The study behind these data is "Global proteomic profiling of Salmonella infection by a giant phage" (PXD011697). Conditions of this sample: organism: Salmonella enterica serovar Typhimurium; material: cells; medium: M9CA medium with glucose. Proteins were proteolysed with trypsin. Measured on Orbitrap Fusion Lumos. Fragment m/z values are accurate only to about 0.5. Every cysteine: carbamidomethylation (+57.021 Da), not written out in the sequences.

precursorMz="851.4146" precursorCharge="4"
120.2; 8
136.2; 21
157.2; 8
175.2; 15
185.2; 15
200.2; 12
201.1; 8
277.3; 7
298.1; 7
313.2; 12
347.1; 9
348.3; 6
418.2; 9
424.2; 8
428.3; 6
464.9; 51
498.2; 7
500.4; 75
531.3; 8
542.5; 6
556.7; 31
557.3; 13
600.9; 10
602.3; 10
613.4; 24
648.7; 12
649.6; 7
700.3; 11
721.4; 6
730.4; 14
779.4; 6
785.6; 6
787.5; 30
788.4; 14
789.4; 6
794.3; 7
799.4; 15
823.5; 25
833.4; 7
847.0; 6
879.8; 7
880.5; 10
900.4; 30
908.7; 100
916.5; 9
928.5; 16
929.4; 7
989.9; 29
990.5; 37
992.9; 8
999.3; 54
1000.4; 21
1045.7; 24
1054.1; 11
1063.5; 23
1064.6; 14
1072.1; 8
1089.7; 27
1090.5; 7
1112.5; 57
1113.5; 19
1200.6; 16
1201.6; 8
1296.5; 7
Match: unidentified